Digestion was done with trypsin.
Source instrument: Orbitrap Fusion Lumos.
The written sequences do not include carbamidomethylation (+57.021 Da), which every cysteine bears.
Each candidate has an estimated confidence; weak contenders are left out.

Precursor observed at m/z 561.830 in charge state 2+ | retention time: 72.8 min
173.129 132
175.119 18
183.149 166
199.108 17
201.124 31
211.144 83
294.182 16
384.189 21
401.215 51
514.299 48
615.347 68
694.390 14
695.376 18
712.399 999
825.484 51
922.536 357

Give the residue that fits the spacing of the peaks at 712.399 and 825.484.
The spacing of 113.085 matches leucine or isoleucine (L/I), whose residue mass is 113.084.

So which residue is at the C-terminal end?
Arginine, written R.

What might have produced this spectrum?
{"TVPLPTLPER": "99%"}

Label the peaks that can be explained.
175.119 y1
401.215 y3
514.299 y4
615.347 y5
712.399 y6
825.484 y7
922.536 y8
201.124 b2
384.189 y3-NH3
694.390 y6-H2O
695.376 y6-NH3
173.129 a2
183.149 internal PL-CO
199.108 internal PT
211.144 internal PL